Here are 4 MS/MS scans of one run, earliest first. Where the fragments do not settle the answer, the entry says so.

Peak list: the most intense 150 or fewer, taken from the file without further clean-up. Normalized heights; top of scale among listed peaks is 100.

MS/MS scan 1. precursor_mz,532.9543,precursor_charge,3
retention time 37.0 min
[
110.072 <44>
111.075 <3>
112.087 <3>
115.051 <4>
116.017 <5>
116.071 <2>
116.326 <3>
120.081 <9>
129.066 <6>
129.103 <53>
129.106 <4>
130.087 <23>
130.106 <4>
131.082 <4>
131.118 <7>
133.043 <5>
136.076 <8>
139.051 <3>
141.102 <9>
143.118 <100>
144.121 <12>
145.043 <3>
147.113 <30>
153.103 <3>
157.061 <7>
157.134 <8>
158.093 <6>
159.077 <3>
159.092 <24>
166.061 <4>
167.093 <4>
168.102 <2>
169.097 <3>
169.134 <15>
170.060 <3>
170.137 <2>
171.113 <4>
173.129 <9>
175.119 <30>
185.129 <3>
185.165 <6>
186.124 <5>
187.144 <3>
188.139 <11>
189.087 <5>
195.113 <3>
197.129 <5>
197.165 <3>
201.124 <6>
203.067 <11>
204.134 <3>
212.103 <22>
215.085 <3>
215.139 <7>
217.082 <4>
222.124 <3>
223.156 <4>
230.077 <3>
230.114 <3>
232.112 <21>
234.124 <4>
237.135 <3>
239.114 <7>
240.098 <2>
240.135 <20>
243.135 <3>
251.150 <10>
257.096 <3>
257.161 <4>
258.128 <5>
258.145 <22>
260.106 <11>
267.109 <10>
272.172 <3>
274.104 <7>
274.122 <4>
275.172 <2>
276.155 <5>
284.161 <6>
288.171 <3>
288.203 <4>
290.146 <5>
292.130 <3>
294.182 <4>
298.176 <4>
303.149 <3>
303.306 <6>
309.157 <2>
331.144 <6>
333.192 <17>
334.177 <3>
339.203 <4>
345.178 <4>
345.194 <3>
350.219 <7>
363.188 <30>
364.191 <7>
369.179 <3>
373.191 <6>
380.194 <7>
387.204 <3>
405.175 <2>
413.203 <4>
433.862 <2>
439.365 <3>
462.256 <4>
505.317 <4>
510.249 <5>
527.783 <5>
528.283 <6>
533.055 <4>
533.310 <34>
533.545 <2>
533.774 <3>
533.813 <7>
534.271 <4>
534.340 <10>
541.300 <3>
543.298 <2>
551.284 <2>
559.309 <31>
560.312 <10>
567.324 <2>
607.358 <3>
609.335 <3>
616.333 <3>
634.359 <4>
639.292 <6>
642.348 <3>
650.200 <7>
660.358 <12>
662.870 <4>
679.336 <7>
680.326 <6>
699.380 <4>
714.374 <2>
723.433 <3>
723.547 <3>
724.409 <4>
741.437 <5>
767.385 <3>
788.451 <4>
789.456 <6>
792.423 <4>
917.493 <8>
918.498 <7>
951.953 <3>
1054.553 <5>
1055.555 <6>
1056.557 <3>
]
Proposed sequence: [Carbamidomethyl]-LC[Carbamidomethyl]VLHEKTPVSEK
Match probability: 70%
Also possible: anything else (30%)
Measured neutral mass: 1595.841 Da
Assigned peaks:
| m/z | ion |
|---|---|
| 110.07 | H immonium |
| 111.08 | H immonium isotope |
| 129.10 | y1-H2O+ |
| 130.09 | y1-NH3+ |
| 130.11 | y1-H2O+ isotope |
| 133.04 | C(cam) immonium |
| 143.12 | a1+ |
| 144.12 | a1+ isotope |
| 147.11 | y1+ |
| 171.11 | b1+ |
| 258.15 | y2-H2O+ |
| 276.16 | y2+ |
| 284.16 | int PVS |
| 298.18 | int TPV |
| 303.15 | a2+ |
| 331.14 | b2+ |
| 345.18 | y3-H2O+ |
| 350.22 | int VLH |
| 363.19 | y3+ |
| 364.19 | y3+ isotope |
| 373.19 | int C[Carbamidomethyl]VL |
| 380.19 | int LHE |
| 413.20 | int PVSE |
| 462.26 | y4+ |
| 510.25 | int C[Carbamidomethyl]VLH |
| 527.78 | y9++ |
| 528.28 | y9++ isotope |
| 541.30 | y5-H2O+ |
| 543.30 | b4+ |
| 559.31 | y5+ |
| 560.31 | y5+ isotope |
| 642.35 | y6-H2O+ |
| 660.36 | y6+ |
| 788.45 | y7+ |
| 917.49 | y8+ |
| 918.50 | y8+ isotope |
| 1054.55 | y9+ |
| 1055.56 | y9+ isotope |
| 1056.56 | y9+ 2nd isotope |

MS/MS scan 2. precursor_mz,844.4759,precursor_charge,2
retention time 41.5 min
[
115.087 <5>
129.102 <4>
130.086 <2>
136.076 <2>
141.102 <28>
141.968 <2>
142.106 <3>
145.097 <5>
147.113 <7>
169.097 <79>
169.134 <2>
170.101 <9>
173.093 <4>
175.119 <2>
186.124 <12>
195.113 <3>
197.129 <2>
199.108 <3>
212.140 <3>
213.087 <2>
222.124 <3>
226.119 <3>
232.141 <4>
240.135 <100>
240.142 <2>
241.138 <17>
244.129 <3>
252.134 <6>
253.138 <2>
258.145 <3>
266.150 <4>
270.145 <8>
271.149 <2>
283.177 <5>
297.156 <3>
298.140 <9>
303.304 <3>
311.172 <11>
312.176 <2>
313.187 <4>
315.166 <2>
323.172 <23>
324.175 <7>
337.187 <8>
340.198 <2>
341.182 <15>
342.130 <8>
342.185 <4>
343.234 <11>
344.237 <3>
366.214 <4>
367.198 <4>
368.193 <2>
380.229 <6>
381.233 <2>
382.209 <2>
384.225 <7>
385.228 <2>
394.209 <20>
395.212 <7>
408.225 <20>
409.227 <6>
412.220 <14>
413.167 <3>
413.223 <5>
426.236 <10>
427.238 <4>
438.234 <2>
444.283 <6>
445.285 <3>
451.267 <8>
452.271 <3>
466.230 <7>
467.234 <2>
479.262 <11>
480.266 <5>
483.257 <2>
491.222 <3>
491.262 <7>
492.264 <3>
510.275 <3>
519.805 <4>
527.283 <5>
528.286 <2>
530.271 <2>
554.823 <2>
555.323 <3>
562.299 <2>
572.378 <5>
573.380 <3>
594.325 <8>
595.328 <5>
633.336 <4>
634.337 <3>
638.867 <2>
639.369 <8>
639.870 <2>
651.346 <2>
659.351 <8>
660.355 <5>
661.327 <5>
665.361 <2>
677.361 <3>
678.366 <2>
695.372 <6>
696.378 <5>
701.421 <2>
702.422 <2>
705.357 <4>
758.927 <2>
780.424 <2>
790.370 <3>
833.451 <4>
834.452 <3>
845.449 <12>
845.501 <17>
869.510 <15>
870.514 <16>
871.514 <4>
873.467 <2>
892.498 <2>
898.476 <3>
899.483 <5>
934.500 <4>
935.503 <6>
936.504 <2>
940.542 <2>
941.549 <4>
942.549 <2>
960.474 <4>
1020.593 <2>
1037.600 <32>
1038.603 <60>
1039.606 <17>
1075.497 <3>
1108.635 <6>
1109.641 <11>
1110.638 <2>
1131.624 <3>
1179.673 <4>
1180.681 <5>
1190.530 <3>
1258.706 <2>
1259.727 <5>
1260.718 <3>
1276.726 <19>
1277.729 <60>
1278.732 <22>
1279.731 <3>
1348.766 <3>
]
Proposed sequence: TAPAAPAAPAPAEKTPVK
Match probability: 99%
Intensity explained: 49% | Measured neutral mass: 1686.937 Da
Assigned peaks:
| m/z | ion |
|---|---|
| 129.10 | y1-H2O+ |
| 130.09 | y1-NH3+ |
| 145.10 | a2+ |
| 147.11 | y1+ |
| 173.09 | b2+ |
| 240.14 | int APA |
| 241.14 | int APA isotope |
| 252.13 | b3-H2O+ |
| 253.14 | b3-H2O+ isotope |
| 266.15 | int PAP |
| 270.15 | b3+ |
| 271.15 | b3+ isotope |
| 298.14 | int PAE |
| 311.17 | int APAA |
| 312.18 | int APAA isotope |
| 313.19 | a4+ |
| 323.17 | b4-H2O+ |
| 324.18 | b4-H2O+ isotope |
| 337.19 | int PAAP |
| 341.18 | b4+ |
| 342.19 | b4+ isotope |
| 343.23 | y3+ |
| 344.24 | y3+ isotope |
| 384.23 | a5+ |
| 385.23 | a5+ isotope |
| 394.21 | b5-H2O+ |
| 395.21 | b5-H2O+ isotope |
| 408.23 | int PAAPA |
| 409.23 | int PAAPA isotope |
| 412.22 | b5+ |
| 413.22 | b5+ isotope |
| 426.24 | int PAEK |
| 427.24 | int PAEK isotope |
| 444.28 | y4+ |
| 445.29 | y4+ isotope |
| 466.23 | int PAPAE |
| 467.23 | int PAPAE isotope |
| 479.26 | int PAAPAA |
| 480.27 | int PAAPAA isotope |
| 491.26 | b6-H2O+ |
| 492.26 | b6-H2O+ isotope |
| 527.28 | int PAEKT |
| 528.29 | int PAEKT isotope |
| 554.82 | y11++ |
| 555.32 | y11++ isotope |
| 562.30 | b7-H2O+ |
| 572.38 | y5+ |
| 573.38 | y5+ isotope |
| 594.33 | int PAPAEK |
| 595.33 | int PAPAEK isotope |
| 633.34 | b8-H2O+ |
| 634.34 | b8-H2O+ isotope |
| 638.87 | y13++ |
| 651.35 | b8+ |
| 701.42 | y6+ |
| 702.42 | y6+ isotope |
| 869.51 | y8+ |
| 870.51 | y8+ isotope |
| 871.51 | y8+ 2nd isotope |
| 898.48 | b11-H2O+ |
| 940.54 | y9+ |
| 1037.60 | y10+ |
| 1108.64 | y11+ |
| 1179.67 | y12+ |
| 1180.68 | y12+ isotope |
| 1258.71 | y13-H2O+ |
| 1276.73 | y13+ |

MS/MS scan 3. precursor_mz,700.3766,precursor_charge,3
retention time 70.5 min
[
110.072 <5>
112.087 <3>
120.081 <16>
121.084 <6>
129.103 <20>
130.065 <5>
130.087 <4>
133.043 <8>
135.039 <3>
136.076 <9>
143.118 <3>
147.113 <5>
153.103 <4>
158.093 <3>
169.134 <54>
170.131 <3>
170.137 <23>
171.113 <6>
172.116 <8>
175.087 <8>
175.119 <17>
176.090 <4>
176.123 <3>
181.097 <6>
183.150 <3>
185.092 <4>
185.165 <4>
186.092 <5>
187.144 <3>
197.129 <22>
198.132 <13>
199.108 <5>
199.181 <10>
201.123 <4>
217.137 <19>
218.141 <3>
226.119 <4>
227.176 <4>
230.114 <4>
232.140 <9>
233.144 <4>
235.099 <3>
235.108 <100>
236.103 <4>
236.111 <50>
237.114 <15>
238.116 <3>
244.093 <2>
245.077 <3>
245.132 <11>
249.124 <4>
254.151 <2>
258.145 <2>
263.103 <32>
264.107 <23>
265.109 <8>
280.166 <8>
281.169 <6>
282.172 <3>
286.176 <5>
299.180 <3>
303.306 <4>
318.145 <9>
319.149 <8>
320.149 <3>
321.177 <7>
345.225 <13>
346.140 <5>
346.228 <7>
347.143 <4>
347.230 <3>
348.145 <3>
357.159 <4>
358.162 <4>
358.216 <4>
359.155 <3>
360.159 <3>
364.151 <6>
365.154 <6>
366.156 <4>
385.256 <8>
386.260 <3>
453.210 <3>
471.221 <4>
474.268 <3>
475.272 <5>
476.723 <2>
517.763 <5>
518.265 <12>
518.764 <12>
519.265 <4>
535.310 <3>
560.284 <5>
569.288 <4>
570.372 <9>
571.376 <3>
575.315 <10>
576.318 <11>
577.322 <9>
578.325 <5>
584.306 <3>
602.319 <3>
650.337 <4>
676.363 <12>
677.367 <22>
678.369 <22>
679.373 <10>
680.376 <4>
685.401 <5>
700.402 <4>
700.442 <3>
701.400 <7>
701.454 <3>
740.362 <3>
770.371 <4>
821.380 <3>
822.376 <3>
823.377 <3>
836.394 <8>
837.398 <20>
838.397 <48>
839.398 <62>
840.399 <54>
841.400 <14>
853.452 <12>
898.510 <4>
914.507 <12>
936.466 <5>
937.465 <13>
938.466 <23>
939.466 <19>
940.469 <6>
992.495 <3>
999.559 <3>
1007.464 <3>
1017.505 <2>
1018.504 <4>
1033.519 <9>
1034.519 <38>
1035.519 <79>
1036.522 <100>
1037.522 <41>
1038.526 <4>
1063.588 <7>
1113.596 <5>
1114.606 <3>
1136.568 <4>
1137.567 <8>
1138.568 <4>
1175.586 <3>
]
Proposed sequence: MILIQDGSQNTNVDK[Carbamidomethyl]PLR
Match probability: 40%
Also possible: anything else (60%)
Measured neutral mass: 2098.108 Da
Assigned peaks:
| m/z | ion |
|---|---|
| 112.09 | R-NH3 immonium |
| 158.09 | y1-NH3+ |
| 175.12 | y1+ |
| 176.12 | y1+ isotope |
| 217.14 | a2+ |
| 218.14 | a2+ isotope |
| 245.13 | b2+ |
| 358.22 | b3+ |
| 385.26 | y3+ |
| 386.26 | y3+ isotope |
| 570.37 | y4+ |
| 571.38 | y4+ isotope |
| 685.40 | y5+ |
| 898.51 | y7+ |
| 999.56 | y8+ |
| 1113.60 | y9+ |
| 1114.61 | y9+ isotope |

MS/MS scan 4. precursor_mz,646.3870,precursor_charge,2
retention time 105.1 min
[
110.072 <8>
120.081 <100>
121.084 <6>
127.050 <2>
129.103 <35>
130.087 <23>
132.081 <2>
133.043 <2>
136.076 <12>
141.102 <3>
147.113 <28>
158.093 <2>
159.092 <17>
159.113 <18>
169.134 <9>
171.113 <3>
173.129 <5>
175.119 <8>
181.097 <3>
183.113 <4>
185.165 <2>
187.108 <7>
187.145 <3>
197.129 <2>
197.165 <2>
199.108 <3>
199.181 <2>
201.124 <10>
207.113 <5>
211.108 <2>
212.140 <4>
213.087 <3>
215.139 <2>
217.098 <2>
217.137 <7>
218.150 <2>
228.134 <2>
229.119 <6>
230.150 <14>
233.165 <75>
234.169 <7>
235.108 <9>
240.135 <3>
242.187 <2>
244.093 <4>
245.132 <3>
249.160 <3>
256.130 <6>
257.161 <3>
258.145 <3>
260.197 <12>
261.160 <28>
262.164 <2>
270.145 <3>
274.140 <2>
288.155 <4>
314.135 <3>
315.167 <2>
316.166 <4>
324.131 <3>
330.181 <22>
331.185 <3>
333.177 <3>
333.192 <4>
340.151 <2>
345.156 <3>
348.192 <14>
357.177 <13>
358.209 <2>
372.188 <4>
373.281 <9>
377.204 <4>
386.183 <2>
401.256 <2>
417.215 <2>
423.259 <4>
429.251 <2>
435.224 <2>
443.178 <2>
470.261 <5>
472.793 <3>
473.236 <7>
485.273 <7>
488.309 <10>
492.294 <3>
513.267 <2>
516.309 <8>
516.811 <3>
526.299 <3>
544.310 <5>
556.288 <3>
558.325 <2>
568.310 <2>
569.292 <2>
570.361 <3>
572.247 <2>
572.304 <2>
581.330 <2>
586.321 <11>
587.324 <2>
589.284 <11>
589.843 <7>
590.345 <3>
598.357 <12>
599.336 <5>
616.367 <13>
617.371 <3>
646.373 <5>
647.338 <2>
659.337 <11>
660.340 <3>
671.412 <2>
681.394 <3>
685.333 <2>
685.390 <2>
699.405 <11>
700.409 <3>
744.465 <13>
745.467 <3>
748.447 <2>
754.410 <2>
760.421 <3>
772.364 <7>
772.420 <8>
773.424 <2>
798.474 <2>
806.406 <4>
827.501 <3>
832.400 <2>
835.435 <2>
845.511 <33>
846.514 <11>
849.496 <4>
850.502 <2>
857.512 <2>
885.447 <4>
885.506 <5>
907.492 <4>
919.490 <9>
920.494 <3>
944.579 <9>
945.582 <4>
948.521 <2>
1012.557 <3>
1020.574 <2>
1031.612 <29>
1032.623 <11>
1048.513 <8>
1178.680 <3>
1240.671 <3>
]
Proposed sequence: LFSVTKQDLLK
Match probability: 99%
Intensity explained: 68% | Measured neutral mass: 1290.759 Da
Assigned peaks:
| m/z | ion |
|---|---|
| 120.08 | F immonium |
| 121.08 | F immonium isotope |
| 129.10 | y1-H2O+ |
| 130.09 | y1-NH3+ |
| 147.11 | y1+ |
| 159.11 | int SV-CO |
| 173.13 | int VT-CO |
| 183.11 | int VT-H2O |
| 187.11 | int SV |
| 201.12 | int VT |
| 207.11 | int FS-CO |
| 212.14 | int TK-H2O |
| 217.10 | int FS-H2O |
| 229.12 | int DL |
| 230.15 | int TK |
| 233.17 | a2+ |
| 234.17 | a2+ isotope |
| 235.11 | int FS |
| 242.19 | y2-H2O+ |
| 244.09 | int QD |
| 257.16 | int KQ |
| 260.20 | y2+ |
| 261.16 | b2+ |
| 262.16 | b2+ isotope |
| 270.15 | int SVT-H2O |
| 288.16 | int SVT |
| 330.18 | b3-H2O+ |
| 331.19 | b3-H2O+ isotope |
| 348.19 | b3+ |
| 357.18 | int QDL |
| 358.21 | int TKQ |
| 372.19 | int KQD |
| 373.28 | y3+ |
| 423.26 | y7++ |
| 429.25 | b4-H2O+ |
| 435.22 | int FSVT |
| 470.26 | int QDLL |
| 472.79 | y8++ |
| 473.24 | int TKQD |
| 485.27 | int KQDL |
| 488.31 | y4+ |
| 516.31 | y9++ |
| 516.81 | y9++ isotope |
| 581.33 | y10-NH3++ |
| 589.84 | y10++ |
| 590.35 | y10++ isotope |
| 598.36 | y5-H2O+ |
| 599.34 | y5-NH3+ |
| 616.37 | y5+ |
| 617.37 | y5+ isotope |
| 744.47 | y6+ |
| 745.47 | y6+ isotope |
| 827.50 | y7-H2O+ |
| 845.51 | y7+ |
| 846.51 | y7+ isotope |
| 919.49 | b8+ |
| 920.49 | b8+ isotope |
| 944.58 | y8+ |
| 945.58 | y8+ isotope |
| 1031.61 | y9+ |
| 1032.62 | y9+ isotope |
| 1178.68 | y10+ |

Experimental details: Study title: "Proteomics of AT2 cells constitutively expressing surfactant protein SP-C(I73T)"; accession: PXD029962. Organism: Mus musculus. Recorded for this sample: strain: C57BL/6J; material: isolated lung alveolar type 2 cells; genotype: wild type (WT/CreERT). The protein sample was treated with trypsin for digestion. Instrument: Q Exactive HF (fragmentation by HCD).